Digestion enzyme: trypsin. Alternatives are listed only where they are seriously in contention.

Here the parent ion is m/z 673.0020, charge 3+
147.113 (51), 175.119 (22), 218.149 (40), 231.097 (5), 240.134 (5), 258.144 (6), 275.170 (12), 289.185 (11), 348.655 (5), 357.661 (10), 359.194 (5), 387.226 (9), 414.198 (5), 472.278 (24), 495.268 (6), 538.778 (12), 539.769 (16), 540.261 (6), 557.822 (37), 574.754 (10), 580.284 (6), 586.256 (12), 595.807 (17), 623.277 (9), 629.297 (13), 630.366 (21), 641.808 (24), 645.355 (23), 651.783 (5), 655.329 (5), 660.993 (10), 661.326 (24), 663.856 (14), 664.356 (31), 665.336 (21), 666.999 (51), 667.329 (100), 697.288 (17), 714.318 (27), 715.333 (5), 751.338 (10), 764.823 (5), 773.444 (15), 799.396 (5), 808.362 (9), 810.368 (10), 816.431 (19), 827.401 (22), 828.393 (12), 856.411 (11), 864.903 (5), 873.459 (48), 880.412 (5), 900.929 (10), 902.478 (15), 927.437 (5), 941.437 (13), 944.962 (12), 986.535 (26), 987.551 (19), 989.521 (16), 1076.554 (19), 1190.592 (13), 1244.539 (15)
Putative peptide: QADRDQINSSEKENLAAK, probability 99%
Mods: none
Formula: C81H137N27O33
Monoisotopic mass: 2015.9872 Da
Mass error: -1.5 ppm
Cleavages seen: 14 of 17
Order taken from the database: A2-D5
Peak labels: 667.329 is precursor-NH3³⁺ | 147.113 is y1 | 666.999 is precursor-H2O³⁺ | 218.149 is y2 | 714.318 is b6 | 645.355 is y6 | 827.401 is b7 | 1076.554 is y10 | 595.807 is y11²⁺ | 697.288 is b6-NH3 | 989.521 is y9 | 902.478 is y8 | 773.444 is y7 | 1244.539 is b11 | 941.437 is b8 | 1190.592 is y11 | 586.256 is b5 | 538.778 is y10²⁺ | 944.962 is y17²⁺ | 289.185 is y3 | 900.929 is y16-NH3²⁺ | 357.661 is b6²⁺ | 751.338 is b13²⁺ | 810.368 is b7-NH3 | 808.362 is b14²⁺ | 387.226 is y7²⁺ | 495.268 is y9²⁺ | 258.144 is int EK | 414.198 is b7²⁺ | 240.134 is int EK-H2O | 799.396 is a7 | 927.437 is b17-NH3²⁺ | 348.655 is b6-H2O²⁺ | 864.903 is b15²⁺